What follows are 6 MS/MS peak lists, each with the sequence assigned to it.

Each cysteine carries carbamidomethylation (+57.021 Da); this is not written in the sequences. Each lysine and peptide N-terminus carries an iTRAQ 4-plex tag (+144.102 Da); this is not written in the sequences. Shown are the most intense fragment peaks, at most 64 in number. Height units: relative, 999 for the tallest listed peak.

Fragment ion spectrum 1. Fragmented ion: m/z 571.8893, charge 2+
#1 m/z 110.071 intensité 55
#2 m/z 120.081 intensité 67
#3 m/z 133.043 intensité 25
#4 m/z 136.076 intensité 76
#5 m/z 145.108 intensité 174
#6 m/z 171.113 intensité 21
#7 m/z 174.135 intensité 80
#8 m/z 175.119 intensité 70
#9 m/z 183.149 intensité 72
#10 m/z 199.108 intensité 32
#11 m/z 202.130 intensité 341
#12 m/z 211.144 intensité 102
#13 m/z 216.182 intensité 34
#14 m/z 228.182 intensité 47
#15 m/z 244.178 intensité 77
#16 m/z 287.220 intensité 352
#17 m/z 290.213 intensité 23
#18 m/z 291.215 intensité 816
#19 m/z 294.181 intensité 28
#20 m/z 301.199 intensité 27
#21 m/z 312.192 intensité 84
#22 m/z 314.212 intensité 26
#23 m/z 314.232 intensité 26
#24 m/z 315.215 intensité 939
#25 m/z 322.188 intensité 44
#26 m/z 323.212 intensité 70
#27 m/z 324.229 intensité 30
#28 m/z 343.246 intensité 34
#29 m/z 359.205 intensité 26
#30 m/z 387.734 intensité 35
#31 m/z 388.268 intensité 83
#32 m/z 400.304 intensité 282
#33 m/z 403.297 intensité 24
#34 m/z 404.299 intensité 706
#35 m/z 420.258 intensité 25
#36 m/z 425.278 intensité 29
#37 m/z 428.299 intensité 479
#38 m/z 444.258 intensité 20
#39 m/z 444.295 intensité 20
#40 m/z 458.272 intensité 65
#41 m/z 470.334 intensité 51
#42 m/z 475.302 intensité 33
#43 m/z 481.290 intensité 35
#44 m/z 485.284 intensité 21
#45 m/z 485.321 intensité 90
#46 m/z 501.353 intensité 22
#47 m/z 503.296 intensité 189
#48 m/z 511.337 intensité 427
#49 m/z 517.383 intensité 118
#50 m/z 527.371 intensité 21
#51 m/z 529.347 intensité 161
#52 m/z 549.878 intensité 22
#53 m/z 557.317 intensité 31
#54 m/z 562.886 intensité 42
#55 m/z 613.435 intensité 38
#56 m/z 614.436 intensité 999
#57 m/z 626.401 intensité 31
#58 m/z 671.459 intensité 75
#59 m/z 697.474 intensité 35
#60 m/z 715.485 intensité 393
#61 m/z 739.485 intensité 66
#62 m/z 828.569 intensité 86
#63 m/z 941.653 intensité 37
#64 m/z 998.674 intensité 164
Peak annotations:
- 291.215: y1 +K
- 404.299: y2 +I
- 517.383: y3 +I
- 614.436: y4 +P
- 715.485: y5 +T
- 828.569: y6 +I
- 941.653: y7 +L
- 202.130: b1 +G
- 315.215: b2 +L
- 428.299: b3 +I
- 529.347: b4 +T
- 626.401: b5 +P
- 739.485: b6 +I
- 697.474: y5-18
- 511.337: b4-18
- 174.135: a1
- 287.220: a2
- 400.304: a3
- 501.353: a4
- 562.886: p-18^2
- 171.113: int(TP-28)
- 183.149: int(PI-28)
- 199.108: int(TP)
- 211.144: int(PI)
- 294.181: int(ITP-18)
- 312.192: int(ITP)
- 324.229: int(PII)
- 425.278: int(LITP)
- 145.108: cleaved tag
Top candidate: GLITPIIK - high, 99%
Molecular formula: C49[13C]6H99N11[15N]2O12 | Calculated monoisotopic mass: 1141.7678 Da | Error: -3.3 ppm | Precursor neutral mass: 1141.764 Da | Order taken from the database: none

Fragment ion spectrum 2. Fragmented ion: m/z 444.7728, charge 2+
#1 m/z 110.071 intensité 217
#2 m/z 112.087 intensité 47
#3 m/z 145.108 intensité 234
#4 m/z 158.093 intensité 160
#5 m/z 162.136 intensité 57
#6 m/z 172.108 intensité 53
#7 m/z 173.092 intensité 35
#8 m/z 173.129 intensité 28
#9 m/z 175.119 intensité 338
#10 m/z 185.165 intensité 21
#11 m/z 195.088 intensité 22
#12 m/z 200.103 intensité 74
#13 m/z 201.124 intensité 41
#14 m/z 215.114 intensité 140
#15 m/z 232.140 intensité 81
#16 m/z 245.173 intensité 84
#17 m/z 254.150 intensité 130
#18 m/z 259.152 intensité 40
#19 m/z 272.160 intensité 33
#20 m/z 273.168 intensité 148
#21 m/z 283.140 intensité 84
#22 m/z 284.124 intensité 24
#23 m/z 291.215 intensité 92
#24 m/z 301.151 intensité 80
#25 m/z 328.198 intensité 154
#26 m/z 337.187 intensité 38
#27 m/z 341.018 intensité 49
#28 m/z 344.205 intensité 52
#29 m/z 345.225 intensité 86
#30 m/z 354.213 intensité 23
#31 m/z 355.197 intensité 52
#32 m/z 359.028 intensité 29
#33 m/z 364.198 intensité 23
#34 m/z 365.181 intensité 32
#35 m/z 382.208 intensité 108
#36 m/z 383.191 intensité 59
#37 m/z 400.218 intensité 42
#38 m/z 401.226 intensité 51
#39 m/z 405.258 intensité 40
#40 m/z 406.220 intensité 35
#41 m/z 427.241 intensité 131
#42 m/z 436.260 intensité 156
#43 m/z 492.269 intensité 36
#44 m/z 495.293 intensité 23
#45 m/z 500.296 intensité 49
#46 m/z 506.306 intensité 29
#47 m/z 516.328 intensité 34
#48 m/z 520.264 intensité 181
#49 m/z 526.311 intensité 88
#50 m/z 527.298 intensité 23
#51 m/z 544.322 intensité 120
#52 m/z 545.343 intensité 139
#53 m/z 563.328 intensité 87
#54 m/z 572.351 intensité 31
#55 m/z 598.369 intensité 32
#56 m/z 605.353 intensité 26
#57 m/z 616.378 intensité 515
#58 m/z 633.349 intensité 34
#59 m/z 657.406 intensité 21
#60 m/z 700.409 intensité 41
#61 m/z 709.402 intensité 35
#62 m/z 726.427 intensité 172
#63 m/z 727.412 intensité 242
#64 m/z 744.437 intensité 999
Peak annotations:
- 175.119: y1 +R
- 232.140: y2 +G
- 345.225: y3 +L
- 545.343: y5 +TV
- 616.378: y6 +A
- 273.168: b1 +Q
- 344.205: b2 +A
- 544.322: b4 +TV
- 657.406: b5 +L
- 158.093: y1-17
- 215.114: y2-17
- 328.198: y3-17
- 598.369: y6-18
- 427.241: b3-18
- 526.311: b4-18
- 527.298: b4-17
- 245.173: a1
- 516.328: a4
- 436.260: p-17^2
- 254.150: int(ATV-18)
- 272.160: int(ATV)
- 112.087: immonium R-17
- 145.108: cleaved tag
Top candidate: QATVLGR - fairly high, 95%
Molecular formula: C35[13C]3H69N12[15N]O11 | Calculated monoisotopic mass: 887.5311 Da | Error: -0.0 ppm | Precursor neutral mass: 887.531 Da | Order taken from the database: T3-V4

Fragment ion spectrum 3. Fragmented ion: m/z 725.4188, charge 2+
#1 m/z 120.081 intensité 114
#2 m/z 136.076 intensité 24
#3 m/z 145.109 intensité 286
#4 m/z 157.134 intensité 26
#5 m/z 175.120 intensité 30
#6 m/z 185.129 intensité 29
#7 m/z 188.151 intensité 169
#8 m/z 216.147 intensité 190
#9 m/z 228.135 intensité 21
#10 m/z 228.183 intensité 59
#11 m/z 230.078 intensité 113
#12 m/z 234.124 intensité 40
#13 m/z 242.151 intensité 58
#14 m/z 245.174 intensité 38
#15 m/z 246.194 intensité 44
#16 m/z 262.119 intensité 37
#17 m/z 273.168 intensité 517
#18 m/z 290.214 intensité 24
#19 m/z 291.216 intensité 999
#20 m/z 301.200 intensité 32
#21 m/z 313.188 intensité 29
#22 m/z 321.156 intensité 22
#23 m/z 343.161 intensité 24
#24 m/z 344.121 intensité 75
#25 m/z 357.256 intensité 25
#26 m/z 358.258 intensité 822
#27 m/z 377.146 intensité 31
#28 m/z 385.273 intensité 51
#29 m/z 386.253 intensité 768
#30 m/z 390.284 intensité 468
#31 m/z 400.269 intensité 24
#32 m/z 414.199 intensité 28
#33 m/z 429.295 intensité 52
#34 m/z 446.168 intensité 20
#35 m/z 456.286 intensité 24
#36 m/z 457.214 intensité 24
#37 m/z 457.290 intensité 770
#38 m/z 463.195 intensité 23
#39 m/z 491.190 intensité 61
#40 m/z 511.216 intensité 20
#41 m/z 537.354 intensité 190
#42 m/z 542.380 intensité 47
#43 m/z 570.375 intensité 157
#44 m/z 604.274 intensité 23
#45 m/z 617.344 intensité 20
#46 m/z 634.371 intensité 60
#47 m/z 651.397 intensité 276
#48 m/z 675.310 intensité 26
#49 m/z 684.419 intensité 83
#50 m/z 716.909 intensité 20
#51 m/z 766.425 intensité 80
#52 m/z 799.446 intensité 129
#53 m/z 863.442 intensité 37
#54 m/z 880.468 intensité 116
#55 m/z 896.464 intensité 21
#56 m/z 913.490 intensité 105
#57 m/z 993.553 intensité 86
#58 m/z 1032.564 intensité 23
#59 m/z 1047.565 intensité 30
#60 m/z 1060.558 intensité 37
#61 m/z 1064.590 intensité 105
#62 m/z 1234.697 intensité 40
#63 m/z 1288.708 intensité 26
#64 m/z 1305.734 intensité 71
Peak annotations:
- 291.216: y1 +K
- 390.284: y2 +V
- 537.354: y3 +F
- 651.397: y4 +N
- 766.425: y5 +D
- 880.468: y6 +N
- 993.553: y7 +L
- 1064.590: y8 +A
- 1234.697: y10 +GI
- 216.147: b1 +A
- 273.168: b2 +G
- 386.253: b3 +I
- 457.290: b4 +A
- 570.375: b5 +L
- 684.419: b6 +N
- 799.446: b7 +D
- 913.490: b8 +N
- 1060.558: b9 +F
- 634.371: y4-17
- 863.442: y6-17
- 1047.565: y8-17
- 896.464: b8-17
- 188.151: a1
- 245.174: a2
- 358.258: a3
- 429.295: a4
- 542.380: a5
- 1032.564: a9
- 716.909: p-17^2
- 157.134: int(IA-28)
- 185.129: int(IA)
- 228.135: int(LN)
- 230.078: int(ND)
- 234.124: int(NF-28)
- 242.151: int(GIA)
- 262.119: int(NF)
- 343.161: int(LND)
- 344.121: int(NDN)
- 377.146: int(DNF)
- 414.199: int(ALND)
- 491.190: int(NDNF)
- 120.081: immonium F
- 145.109: cleaved tag
Top candidate: AGIALNDNFVK - high, 99%
Molecular formula: C60[13C]6H108N16[15N]2O18 | Calculated monoisotopic mass: 1448.8231 Da | Error: -0.0 ppm | Precursor neutral mass: 1448.823 Da | Order taken from the database: none

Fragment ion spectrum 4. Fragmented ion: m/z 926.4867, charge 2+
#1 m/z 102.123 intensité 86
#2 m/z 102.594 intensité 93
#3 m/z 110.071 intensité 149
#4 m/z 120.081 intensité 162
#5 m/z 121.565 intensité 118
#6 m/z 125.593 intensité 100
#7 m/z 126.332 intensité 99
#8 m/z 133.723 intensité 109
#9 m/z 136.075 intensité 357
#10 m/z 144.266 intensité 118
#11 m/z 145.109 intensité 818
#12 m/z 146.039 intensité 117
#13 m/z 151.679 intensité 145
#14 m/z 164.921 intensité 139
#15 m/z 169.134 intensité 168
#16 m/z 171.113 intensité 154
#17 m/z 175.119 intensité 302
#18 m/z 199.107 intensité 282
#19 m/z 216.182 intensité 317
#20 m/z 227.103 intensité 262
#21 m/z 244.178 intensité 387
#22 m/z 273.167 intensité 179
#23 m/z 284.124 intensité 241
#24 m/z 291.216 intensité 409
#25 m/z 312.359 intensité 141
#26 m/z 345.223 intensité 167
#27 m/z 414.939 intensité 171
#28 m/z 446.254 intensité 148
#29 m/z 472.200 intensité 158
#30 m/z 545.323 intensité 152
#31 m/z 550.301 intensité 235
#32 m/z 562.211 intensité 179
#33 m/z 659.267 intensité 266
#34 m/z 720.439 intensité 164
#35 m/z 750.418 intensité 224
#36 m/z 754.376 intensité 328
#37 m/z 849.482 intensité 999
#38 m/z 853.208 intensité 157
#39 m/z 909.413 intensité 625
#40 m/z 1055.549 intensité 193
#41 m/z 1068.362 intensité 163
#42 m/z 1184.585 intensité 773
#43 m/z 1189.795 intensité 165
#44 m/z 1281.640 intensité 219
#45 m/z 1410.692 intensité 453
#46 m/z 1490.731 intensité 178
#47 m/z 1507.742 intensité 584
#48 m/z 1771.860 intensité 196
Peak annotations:
- 550.301: y4
- 750.418: y6 +VT
- 849.482: y7 +V
- 1184.585: y10 +GYD
- 1410.692: y12 +PE
- 1507.742: y13 +P
- 754.376: y13^2
- 244.178: b1 +V
- 345.223: b2 +T
- 1490.731: y13-17
- 216.182: a1
- 171.113: int(TP-28)
- 199.107: int(TP)
- 227.103: int(PE)
- 284.124: int(PEG)
- 562.211: int(PEGYD)
- 659.267: int(PPEGYD)
- 120.081: immonium F
- 136.075: immonium Y
- 145.109: cleaved tag
Top candidate: VTPPEGYDVVTVFRE - high, 99%
Molecular formula: C82[13C]3H130N19[15N]O26 | Calculated monoisotopic mass: 1850.9536 Da | Error: +2.8 ppm | Precursor neutral mass: 1850.959 Da | Order taken from the database: P4-E5, G6-D8, V10-T11, V12-E15

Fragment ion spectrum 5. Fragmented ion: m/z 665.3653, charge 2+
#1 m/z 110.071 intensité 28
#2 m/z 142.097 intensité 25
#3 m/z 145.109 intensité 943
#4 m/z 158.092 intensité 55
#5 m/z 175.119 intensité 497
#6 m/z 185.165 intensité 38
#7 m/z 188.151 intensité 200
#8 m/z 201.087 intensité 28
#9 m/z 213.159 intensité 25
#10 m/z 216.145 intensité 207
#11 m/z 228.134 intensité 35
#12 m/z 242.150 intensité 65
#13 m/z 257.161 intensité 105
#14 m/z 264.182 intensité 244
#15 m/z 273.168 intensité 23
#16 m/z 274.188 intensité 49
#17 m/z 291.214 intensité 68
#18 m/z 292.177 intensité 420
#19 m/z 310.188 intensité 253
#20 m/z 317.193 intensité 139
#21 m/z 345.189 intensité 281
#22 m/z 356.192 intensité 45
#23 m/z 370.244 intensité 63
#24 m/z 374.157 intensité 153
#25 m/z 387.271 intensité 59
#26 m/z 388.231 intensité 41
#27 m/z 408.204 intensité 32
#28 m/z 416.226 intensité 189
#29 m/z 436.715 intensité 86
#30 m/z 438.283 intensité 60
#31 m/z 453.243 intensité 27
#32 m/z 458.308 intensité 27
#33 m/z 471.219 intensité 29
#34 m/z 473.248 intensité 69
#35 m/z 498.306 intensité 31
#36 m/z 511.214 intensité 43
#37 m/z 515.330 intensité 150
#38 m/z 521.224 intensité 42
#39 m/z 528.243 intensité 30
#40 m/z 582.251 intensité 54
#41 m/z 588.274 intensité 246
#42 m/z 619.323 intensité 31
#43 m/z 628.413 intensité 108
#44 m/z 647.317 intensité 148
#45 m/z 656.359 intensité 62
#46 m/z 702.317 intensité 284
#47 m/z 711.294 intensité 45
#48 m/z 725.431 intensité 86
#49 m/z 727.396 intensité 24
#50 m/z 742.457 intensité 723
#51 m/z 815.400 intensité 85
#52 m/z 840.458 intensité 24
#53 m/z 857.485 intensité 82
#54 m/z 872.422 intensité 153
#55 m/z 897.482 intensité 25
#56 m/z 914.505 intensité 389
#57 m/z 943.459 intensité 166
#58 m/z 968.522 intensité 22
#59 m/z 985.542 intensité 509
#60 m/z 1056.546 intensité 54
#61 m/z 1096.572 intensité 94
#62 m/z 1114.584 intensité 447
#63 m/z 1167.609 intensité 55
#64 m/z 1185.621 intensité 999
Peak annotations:
- 175.119: y1 +R
- 274.188: y2 +V
- 387.271: y3 +L
- 458.308: y4 +A
- 515.330: y5 +G
- 628.413: y6 +L
- 742.457: y7 +N
- 857.485: y8 +D
- 914.505: y9 +G
- 985.542: y10 +A
- 1114.584: y11 +E
- 216.145: b1 +A
- 345.189: b2 +E
- 416.226: b3 +A
- 473.248: b4 +G
- 588.274: b5 +D
- 702.317: b6 +N
- 815.400: b7 +L
- 872.422: b8 +G
- 943.459: b9 +A
- 1056.546: b10 +L
- 158.092: y1-17
- 257.161: y2-17
- 370.244: y3-17
- 498.306: y5-17
- 725.431: y7-17
- 840.458: y8-17
- 897.482: y9-17
- 968.522: y10-17
- 1096.572: y11-18
- 188.151: a1
- 317.193: a2
- 388.231: a3
- 656.359: p-18^2
- 185.165: int(LV-28)
- 201.087: int(EA)
- 213.159: int(LV)
- 228.134: int(NL)
- 242.150: int(LGA)
- 356.192: int(NLGA)
- 145.109: cleaved tag
Top candidate: AEAGDNLGALVR - high, 99%
Molecular formula: C53[13C]3H96N17[15N]O19 | Calculated monoisotopic mass: 1328.7170 Da | Error: -0.7 ppm | Precursor neutral mass: 1328.716 Da | Order taken from the database: none

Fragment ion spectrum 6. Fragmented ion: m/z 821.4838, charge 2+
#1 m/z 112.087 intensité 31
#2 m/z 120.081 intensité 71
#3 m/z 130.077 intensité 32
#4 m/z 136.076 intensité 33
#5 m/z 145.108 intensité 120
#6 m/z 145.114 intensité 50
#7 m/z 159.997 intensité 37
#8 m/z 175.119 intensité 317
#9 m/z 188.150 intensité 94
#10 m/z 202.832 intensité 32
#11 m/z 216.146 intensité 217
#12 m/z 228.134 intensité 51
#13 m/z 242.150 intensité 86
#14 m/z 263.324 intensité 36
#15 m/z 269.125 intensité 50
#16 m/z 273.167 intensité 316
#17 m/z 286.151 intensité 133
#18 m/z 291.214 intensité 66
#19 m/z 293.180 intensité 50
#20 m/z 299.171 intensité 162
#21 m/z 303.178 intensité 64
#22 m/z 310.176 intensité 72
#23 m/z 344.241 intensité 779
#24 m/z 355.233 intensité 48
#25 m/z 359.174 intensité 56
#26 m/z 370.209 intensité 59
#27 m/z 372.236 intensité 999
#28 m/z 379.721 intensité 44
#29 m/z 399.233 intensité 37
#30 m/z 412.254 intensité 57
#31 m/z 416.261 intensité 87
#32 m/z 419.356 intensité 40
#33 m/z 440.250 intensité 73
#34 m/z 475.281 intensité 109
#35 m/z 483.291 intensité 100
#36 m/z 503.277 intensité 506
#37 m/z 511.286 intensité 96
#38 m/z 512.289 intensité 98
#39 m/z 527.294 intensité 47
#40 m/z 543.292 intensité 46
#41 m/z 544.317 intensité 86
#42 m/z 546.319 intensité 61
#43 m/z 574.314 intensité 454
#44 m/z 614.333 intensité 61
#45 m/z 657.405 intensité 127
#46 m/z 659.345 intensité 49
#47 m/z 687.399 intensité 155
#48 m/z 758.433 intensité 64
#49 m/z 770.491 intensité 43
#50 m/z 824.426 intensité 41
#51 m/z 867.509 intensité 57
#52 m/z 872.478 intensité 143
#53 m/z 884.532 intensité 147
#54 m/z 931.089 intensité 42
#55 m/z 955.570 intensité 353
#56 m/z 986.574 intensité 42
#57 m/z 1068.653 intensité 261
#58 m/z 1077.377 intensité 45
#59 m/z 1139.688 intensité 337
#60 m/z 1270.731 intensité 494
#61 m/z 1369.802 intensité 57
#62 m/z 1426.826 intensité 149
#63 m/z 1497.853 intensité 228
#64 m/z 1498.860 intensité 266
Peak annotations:
- 175.119: y1 +R
- 303.178: y2 +Q
- 416.261: y3 +I
- 544.317: y4 +Q
- 657.405: y5 +L
- 770.491: y6 +L
- 884.532: y7 +N
- 955.570: y8 +A
- 1068.653: y9 +L
- 1139.688: y10 +A
- 1270.731: y11 +M
- 1369.802: y12 +V
- 1426.826: y13 +G
- 216.146: b1 +A
- 273.167: b2 +G
- 372.236: b3 +V
- 503.277: b4 +M
- 574.314: b5 +A
- 687.399: b6 +L
- 758.433: b7 +A
- 872.478: b8 +N
- 286.151: y2-17
- 399.233: y3-17
- 527.294: y4-17
- 867.509: y7-17
- 188.150: a1
- 344.241: a3
- 475.281: a4
- 546.319: a5
- 228.134: int(NL)
- 242.150: int(LQ)
- 299.171: int(LAN)
- 355.233: int(LLQ)
- 359.174: int(GVMA)
- 370.209: int(QIQ)
- 412.254: int(LANL)
- 483.291: int(LQIQ)
- 112.087: immonium R-17
- 145.108: cleaved tag
Top candidate: AGVMALANLLQIQR - high, 99%
Molecular formula: C69[13C]3H128N21[15N]O19S | Calculated monoisotopic mass: 1640.9518 Da | Error: +0.8 ppm | Precursor neutral mass: 1640.953 Da | Order taken from the database: none

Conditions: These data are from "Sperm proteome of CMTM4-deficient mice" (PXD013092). Sample organism: Mus musculus. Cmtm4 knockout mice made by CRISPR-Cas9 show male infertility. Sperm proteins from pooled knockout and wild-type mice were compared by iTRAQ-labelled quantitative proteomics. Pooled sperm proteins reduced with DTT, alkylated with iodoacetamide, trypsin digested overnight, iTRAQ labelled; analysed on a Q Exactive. Sample details: material: sperm; itraq mix: Cmtm4 knockout and wild type. The digest was prepared with trypsin. MS instrument: Q Exactive.